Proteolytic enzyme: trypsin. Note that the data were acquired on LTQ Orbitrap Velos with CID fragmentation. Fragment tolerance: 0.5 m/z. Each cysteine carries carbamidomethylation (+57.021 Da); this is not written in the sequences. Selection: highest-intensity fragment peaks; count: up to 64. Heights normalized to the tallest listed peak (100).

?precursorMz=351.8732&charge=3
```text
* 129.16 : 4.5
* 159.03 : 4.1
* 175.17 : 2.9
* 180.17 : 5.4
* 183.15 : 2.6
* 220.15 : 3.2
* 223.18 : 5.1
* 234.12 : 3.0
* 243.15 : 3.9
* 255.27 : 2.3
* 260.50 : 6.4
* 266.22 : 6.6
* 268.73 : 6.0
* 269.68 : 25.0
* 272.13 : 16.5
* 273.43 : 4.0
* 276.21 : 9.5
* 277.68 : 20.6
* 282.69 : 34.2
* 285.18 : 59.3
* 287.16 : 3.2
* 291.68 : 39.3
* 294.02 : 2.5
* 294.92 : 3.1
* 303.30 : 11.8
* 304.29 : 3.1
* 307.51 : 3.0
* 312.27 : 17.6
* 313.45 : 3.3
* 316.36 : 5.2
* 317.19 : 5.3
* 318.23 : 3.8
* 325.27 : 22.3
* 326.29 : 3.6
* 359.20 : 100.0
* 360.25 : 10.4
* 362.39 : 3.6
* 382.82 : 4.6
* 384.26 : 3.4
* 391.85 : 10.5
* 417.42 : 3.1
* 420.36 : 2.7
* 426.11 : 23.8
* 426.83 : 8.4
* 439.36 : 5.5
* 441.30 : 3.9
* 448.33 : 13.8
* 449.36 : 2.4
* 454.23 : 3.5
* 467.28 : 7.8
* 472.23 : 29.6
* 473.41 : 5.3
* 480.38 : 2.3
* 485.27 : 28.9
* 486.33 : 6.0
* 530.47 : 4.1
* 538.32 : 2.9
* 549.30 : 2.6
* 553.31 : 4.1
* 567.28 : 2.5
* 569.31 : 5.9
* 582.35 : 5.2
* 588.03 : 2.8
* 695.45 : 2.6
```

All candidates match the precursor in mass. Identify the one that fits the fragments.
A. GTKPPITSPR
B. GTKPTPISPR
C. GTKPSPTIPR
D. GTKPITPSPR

Candidate B, GTKPTPISPR.

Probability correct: 99%
Peak annotations: b2 (159.03), y1 (175.17), b5++ (243.15), y2 (272.13), y5-H2O++ (276.21), b6-H2O++ (282.69), y5++ (285.18), b3 (287.16), b6++ (291.68), y3 (359.20), y3 isotope (360.25), b8++ (391.85), y8++ (448.33), y4-H2O (454.23), y4 (472.23), y4 isotope (473.41), b5 (485.27), b5 isotope (486.33), y5 (569.31), b6 (582.35), b7 (695.45)